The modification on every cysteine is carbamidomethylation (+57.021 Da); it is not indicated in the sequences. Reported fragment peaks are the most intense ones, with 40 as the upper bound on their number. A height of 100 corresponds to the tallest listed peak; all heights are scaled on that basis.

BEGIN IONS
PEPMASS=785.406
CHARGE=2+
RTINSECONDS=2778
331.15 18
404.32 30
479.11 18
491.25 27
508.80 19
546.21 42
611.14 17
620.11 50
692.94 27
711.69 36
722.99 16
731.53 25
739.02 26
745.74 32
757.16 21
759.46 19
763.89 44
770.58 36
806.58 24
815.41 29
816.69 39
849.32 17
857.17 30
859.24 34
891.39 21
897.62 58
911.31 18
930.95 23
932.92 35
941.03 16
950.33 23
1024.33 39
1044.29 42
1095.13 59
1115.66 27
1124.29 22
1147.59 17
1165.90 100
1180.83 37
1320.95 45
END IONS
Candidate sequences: {"TYEDALAFIAAGATR": 0.98}
Theoretical neutral mass: 1568.7835 Da | Share of listed intensity explained: 16% | Source protein: Deoxyribose-phosphate aldolase (deoC, A0A2T5IKD9) | Species: Trichococcus patagoniensis | Order not shown by the fragments: T1-D4, A5-L6, A7-F8, A11-R15
Fragment assignments:
* 546.21 = y6
* 508.80 = b4
* 692.94 = b6
* 911.31 = b8
* 1024.33 = b9
* 1095.13 = b10

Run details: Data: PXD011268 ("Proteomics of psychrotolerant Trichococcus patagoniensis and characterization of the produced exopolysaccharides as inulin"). Species sampled: Trichococcus patagoniensis. Conditions of this sample: strain: DSM 18806T; material: cells; treatment: growth at 0 °C; extract: French press lysate, in-gel tryptic digest; fraction: gel slice d. Protease: trypsin. Spectra were acquired by CID fragmentation; the instrument was LTQ Orbitrap. Expect fragment mass errors of up to 0.5 m/z.